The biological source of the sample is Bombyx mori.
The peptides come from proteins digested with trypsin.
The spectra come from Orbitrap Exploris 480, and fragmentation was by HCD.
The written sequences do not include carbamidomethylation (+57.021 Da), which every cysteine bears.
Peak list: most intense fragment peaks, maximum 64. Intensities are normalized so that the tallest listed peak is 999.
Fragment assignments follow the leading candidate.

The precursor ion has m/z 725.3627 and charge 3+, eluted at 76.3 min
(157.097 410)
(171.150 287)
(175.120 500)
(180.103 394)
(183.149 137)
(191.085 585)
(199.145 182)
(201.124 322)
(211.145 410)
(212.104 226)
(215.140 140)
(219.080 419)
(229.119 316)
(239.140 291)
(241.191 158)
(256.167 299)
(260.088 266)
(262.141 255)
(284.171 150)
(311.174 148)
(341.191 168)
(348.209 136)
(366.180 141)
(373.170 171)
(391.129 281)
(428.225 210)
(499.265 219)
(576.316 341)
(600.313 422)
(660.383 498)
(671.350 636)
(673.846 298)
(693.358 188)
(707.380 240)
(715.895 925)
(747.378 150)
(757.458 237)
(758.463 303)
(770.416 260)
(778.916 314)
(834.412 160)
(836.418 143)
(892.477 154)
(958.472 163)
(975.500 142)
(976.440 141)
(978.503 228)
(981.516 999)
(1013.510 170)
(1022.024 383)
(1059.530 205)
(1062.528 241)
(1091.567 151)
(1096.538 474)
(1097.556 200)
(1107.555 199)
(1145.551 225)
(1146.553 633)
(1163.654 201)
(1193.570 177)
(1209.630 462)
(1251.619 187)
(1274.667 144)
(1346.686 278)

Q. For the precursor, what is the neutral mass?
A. 2173.066 Da = 3 × (m/z − 1.00728).

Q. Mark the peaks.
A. 191.085: a(2), 219.080: b(2), 260.088: int SGD, 284.171: y(2), 311.174: int PNV, 341.191: y(3), 366.180: int HID, 391.129: b(4), 428.225: y(4), 499.265: y(5), 576.316: int PLHID, 600.313: y(6), 671.350: y(7), 673.846: y(13)++, 770.416: y(8), 778.916: y(15)++, 892.477: y(17)++, 978.503: y(19)++, 981.516: y(10), 1013.510: y(20)-NH3++, 1022.024: y(20)++, 1096.538: y(11), 1193.570: b(11), 1209.630: y(12), 1346.686: y(13)

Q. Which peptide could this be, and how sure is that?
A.
#1 MSGDLNPLHIDPNVATASGHK	0.99

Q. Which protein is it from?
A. Peroxisomal multifunctional enzyme type 2 (101745499, A0A8R2AN00), residues 490 to 510.

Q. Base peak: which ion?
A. m/z 981.516 is due to y(10), that is, the last 10 residues (PNVATASGHK), charge 1+.

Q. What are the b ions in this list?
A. b2, b4 and b11.